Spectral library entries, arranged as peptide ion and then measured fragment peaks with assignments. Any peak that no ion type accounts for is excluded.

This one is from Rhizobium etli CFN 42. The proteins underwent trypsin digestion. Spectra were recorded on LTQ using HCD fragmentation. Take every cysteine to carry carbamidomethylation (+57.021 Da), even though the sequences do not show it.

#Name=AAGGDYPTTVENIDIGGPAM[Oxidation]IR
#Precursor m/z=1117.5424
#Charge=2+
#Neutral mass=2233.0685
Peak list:
136.076(17) (immonium Y)
143.082(10) (b2)
175.120(21) (y1)
230.078(16) (internal-GGD)
233.129(10) (internal-YP-CO)
261.124(16) (internal-YP)
282.146(21) (internal-PTT-H2O)
288.203(13) (y2)
300.155(9) (internal-PTT)
301.115(31) (internal-AGGD)
354.142(46) (b5-H2O)
372.152(45) (b5)
399.224(11) (internal-PTTV)
507.221(34) (a6)
517.204(14) (b6-H2O)
528.268(15) (internal-PTTVE)
535.216(41) (b6)
539.330(8) (y5-CH4SO)
596.353(11) (y6-CH4SO)
603.330(17) (y5)
642.309(10) (internal-PTTVEN)
653.375(50) (y7-CH4SO)
660.351(24) (y6)
717.373(100) (y7)
766.459(38) (y8-CH4SO)
816.354(12) (b9-H2O)
830.457(61) (y8)
850.440(26) (y16++)
881.486(43) (y9-CH4SO)
915.423(16) (b10-H2O)
933.433(10) (b10)
945.484(88) (y9)
994.571(13) (y10-CH4SO)
1058.571(33) (y10)
1108.615(32) (y11-CH4SO)
1172.613(50) (y11)
1237.658(69) (y12-CH4SO)
1283.640(11) (y12-H2O)
1301.656(97) (y12)
1336.726(35) (y13-CH4SO)
1400.724(39) (y13)
1437.775(20) (y14-CH4SO)
1501.775(25) (y14)
1538.821(13) (y15-CH4SO)
1602.822(19) (y15)
1635.875(75) (y16-CH4SO)
1699.871(73) (y16)
$$$$
Estimated probability: 0.99

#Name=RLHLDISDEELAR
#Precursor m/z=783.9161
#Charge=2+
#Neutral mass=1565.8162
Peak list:
110.072(10) (immonium H)
157.109(8) (y1-H2O)
158.093(5) (y1-NH3)
175.119(46) (y1)
229.130(9) (y2-NH3)
246.157(4) (y2)
251.150(8) (internal-LH)
253.166(5) (b2-NH3)
270.192(6) (b2)
359.241(19) (y3)
407.252(4) (b3)
475.757(5) (b8++)
488.283(15) (y4)
520.338(4) (b4)
540.278(8) (b9++)
604.800(18) (b10++)
617.326(56) (y5)
635.363(62) (b5)
649.319(7) (y11++)
661.341(5) (b11++)
705.866(4) (y12++)
748.448(7) (b6)
774.911(22) (precursor-H2O++)
775.404(100) (precursor-NH3++)
819.383(7) (y7)
932.470(67) (y8)
950.507(61) (b8)
1047.498(19) (y9)
1079.547(13) (b9)
1160.584(15) (y10)
1180.593(6) (a10)
1191.572(4) (b10-NH3)
1208.592(30) (b10)
1297.642(16) (y11)
1321.681(10) (b11)
1364.724(9) (a12)
1392.713(21) (b12)
1410.727(14) (y12)
$$$$
Estimated probability: 0.99

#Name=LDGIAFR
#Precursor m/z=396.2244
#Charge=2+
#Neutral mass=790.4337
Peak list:
120.081(24) (immonium F)
143.118(29) (internal-GI-CO)
158.093(8) (y1-NH3)
171.113(5) (internal-GI)
175.119(65) (y1)
191.119(5) (internal-AF-CO)
201.124(23) (a2)
219.113(4) (internal-AF)
229.119(20) (b2)
242.150(4) (internal-GIA)
286.140(14) (b3)
305.162(11) (y2-NH3)
322.188(8) (y2)
376.199(10) (y3-NH3)
393.226(42) (y3)
506.309(8) (y4)
563.331(100) (y5)
660.348(11) (y6-H2O)
678.358(78) (y6)
$$$$
Estimated probability: 0.99